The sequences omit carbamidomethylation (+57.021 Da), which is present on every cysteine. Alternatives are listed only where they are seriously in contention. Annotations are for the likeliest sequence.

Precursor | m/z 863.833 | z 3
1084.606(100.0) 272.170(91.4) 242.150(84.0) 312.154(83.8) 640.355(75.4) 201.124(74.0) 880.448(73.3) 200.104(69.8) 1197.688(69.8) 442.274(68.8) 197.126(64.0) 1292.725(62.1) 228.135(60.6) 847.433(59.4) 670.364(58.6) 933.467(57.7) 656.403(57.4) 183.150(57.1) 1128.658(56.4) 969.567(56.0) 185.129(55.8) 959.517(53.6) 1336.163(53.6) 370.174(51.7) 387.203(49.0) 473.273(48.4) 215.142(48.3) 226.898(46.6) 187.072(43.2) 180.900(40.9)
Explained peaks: 272.170 (y2); 442.274 (y4); 656.403 (y6); 969.567 (y9); 387.203 (b4)
What it could be: {"MGVVAPQLLADLAILDAELTLGLPR": "90%"}
Elemental formula: C117H201N29O34S
Backbone bonds with an ion: 5 of 24
Taxon: Cupriavidus metallidurans
Precursor neutral mass: 2588.477 Da

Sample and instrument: Sample: Cupriavidus metallidurans CH34. Sample conditions: medium: Tris-buffered mineral salt medium with sodium gluconate. Enzyme used for proteolysis: trypsin. Fragmentation: HCD; instrument: Orbitrap Exploris 480.